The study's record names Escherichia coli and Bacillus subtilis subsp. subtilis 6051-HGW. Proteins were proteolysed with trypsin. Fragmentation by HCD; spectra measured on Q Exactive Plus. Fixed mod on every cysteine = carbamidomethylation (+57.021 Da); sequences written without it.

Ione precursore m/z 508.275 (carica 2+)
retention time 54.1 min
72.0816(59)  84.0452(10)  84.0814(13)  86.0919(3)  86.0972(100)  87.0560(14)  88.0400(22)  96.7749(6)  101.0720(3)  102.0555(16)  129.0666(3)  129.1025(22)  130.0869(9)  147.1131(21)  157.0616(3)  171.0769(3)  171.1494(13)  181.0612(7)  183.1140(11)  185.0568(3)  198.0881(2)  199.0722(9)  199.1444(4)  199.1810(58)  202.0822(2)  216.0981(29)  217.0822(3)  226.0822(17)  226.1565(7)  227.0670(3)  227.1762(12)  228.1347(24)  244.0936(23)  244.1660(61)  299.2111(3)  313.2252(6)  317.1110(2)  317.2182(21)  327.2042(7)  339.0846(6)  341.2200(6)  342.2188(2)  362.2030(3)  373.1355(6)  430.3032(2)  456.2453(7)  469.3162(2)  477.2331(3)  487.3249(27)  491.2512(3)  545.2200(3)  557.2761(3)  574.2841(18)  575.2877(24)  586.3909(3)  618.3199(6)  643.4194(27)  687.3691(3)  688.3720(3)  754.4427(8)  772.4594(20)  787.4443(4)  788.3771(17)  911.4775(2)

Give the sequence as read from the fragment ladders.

Precursor at m/z 508.275 and 2+, hence neutral mass 1014.535 Da.

The y ions, taken from the C-terminus, build up from water plus a proton (19.018):
y1 147.1131: +128.0953 = K
y3 317.2182: +170.1051 = a gap (could be A + V, or G + L/I, in either order)
y4 430.3032: +113.0850 = L/I
y5 487.3249: +57.0217 = G
y6 586.3909: +99.0660 = V
y7 643.4194: +57.0285 = G
y8 772.4594: +129.0400 = E
Subtracting the last y ion from MH+: 243.08 = a gap (could be D + Q, or E + N, or G + W, in either order)

The b ions, taken from the N-terminus, build up from a proton (1.007):
b2 244.0936: +243.0863 = a gap (could be D + Q, or E + N, or G + W, in either order)
b3 373.1355: +129.0419 = E

So far the sequence reads <243.0863>EGVGL<170.1051>K, with masses in place of the unread parts. I and L are not distinguished.

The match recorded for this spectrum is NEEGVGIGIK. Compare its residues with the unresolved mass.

243.0863: NE, 243.086 by calculation
170.1051: GI, 170.106 by calculation
The peptide's calculated mass is 1014.535 Da.

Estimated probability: 99%
Annotation: 86.10 imm L/I, 244.17 y5^2, 72.08 imm V, 216.10 a2, 487.32 y5, 643.42 y7, 228.13 internal-GIG, 244.09 b2, 129.10 y1-18, 147.11 y1, 317.22 y3, 772.46 y8, 226.08 b2-18, 102.06 imm E, 87.06 a1, 84.08 imm K-17, 84.05 imm E-18, 130.09 y1-17, 754.44 y8-18, 327.20 internal-GVGI, 341.22 internal-GIGI, 373.14 b3, 227.07 b2-17, 299.21 y3-18, 586.39 y6, 430.30 y4